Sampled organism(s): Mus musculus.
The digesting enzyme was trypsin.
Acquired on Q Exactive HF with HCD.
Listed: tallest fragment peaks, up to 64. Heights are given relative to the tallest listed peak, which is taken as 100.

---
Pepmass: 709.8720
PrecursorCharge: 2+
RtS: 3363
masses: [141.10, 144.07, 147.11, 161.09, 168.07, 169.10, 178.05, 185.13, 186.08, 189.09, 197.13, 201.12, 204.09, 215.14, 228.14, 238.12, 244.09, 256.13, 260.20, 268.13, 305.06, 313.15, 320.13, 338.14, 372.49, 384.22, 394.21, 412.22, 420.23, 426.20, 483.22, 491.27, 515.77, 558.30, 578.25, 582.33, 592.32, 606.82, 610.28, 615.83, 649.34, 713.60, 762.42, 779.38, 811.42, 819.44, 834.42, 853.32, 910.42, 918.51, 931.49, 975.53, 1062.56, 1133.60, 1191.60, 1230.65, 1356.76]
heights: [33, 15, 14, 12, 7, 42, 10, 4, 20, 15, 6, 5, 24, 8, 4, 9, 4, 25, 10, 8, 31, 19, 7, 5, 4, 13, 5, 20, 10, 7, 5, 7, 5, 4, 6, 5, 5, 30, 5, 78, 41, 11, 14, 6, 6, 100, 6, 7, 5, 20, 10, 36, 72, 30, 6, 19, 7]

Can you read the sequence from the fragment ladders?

Precursor at m/z 709.8720 and 2+, hence neutral mass 1417.729 Da.

From a start of water plus a proton (19.018), the y ions read from the C-terminal end:
y1 147.11: +128.09 = K
y2 260.20: +113.09 = L/I
y3 420.23: +160.03 = C(+57.02)
y4 491.27: +71.04 = A
y5 592.32: +101.05 = T
y6 649.34: +57.02 = G
y7 762.42: +113.08 = L/I
y8 819.44: +57.02 = G
y9 918.51: +99.07 = V
y10 975.53: +57.02 = G
y11 1062.56: +87.03 = S
y12 1133.60: +71.04 = A
y13 1230.65: +97.05 = P
Last y -> MH+ (whole peptide): 188.09 = a gap that fits S + T (order open)

From these steps alone: {188.09}PASGVGLGTAC[+57.0215]LK. Mass does not tell L from I, so L stands for either.

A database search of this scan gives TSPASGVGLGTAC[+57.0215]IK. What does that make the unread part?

188.09 Da is TS, whose residues add up to 188.080.
The peptide's calculated mass is 1417.724 Da.

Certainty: very strong
Labelled peaks: 141.10: internal-PA-CO | 147.11: y1 | 161.09: a2 | 169.10: internal-PA | 189.09: b2 | 228.14: internal-GLG | 238.12: internal-SPA-H2O | 256.13: internal-SPA | 260.20: y2 | 268.13: b3-H2O | 313.15: internal-PASG | 412.22: internal-PASGV | 420.23: y3 | 426.20: b5-H2O | 483.22: b6-H2O | 491.27: y4 | 558.30: y12-H2O++ | 592.32: y5 | 606.82: y13-H2O++ | 615.83: y13++ | 649.34: y6 | 762.42: y7 | 819.44: y8 | 918.51: y9 | 975.53: y10 | 1062.56: y11 | 1133.60: y12 | 1230.65: y13